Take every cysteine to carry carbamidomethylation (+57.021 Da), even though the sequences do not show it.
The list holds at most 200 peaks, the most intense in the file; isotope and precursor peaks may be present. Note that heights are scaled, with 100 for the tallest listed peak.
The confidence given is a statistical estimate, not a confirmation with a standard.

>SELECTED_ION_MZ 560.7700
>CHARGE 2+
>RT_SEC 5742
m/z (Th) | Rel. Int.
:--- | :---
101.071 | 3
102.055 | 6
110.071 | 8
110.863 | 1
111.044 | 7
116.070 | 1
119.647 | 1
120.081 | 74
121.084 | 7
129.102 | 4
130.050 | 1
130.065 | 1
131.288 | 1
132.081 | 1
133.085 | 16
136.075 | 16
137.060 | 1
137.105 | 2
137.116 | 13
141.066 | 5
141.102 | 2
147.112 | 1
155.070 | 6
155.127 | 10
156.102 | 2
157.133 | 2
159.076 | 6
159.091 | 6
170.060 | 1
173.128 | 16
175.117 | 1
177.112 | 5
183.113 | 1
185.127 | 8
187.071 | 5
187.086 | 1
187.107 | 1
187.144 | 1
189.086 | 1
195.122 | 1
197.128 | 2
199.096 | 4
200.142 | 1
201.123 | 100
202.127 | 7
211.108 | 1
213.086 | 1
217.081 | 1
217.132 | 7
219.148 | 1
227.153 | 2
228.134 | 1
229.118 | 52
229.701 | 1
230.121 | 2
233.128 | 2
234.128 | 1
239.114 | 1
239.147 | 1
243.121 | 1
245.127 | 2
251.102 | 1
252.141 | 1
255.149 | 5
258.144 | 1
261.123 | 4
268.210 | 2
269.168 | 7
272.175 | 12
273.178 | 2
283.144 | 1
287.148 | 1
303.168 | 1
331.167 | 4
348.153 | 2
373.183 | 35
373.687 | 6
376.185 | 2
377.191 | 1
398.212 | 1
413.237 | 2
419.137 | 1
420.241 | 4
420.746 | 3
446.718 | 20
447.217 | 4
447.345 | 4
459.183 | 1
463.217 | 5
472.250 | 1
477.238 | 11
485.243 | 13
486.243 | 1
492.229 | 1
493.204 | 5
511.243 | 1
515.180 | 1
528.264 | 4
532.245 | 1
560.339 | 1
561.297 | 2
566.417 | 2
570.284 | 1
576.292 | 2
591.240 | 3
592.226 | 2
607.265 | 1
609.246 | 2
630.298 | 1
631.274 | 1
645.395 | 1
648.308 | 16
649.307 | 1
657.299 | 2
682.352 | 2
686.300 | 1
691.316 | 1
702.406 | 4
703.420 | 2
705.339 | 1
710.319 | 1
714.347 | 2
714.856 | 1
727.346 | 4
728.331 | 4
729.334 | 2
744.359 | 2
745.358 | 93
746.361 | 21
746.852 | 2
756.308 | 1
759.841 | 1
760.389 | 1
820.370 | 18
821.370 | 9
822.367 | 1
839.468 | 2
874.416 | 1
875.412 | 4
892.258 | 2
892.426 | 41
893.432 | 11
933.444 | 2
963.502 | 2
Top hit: N[Deamidated]IFPYHEVT
ID confidence: strong
Alternatives: none found
Modifications: deamidation on N1
Calculated monoisotopic mass: 1119.5237 Da
Share of listed intensity explained: 62%
Species: Homo sapiens
Neutral mass: 1119.525 Da
Assignments: 485.243 -> y4 | 243.121 -> y4++ | 648.308 -> y5 | 745.358 -> y6 | 373.183 -> y6++ | 892.426 -> y7 | 446.718 -> y7++ | 229.118 -> b2 | 376.185 -> b3 | 102.055 -> y1-H2O | 630.298 -> y5-H2O | 727.346 -> y6-H2O | 874.416 -> y7-H2O | 211.108 -> b2-H2O | 492.229 -> b8-H2O++ | 201.123 -> a2 | 261.123 -> PY internal | 110.071 -> immonium H | 120.081 -> immonium F | 136.075 -> immonium Y | 121.084 -> immonium F iso1 | 202.127 -> a2 iso1 | 230.121 -> b2 iso1 | 373.687 -> y6++ iso1 | 377.191 -> b3 iso1 | 447.217 -> y7++ iso1 | 486.243 -> y4 iso1 | 649.307 -> y5 iso1 | 746.361 -> y6 iso1 | 893.432 -> y7 iso1

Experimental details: The sample was taken from Homo sapiens. Fragmentation method: HCD.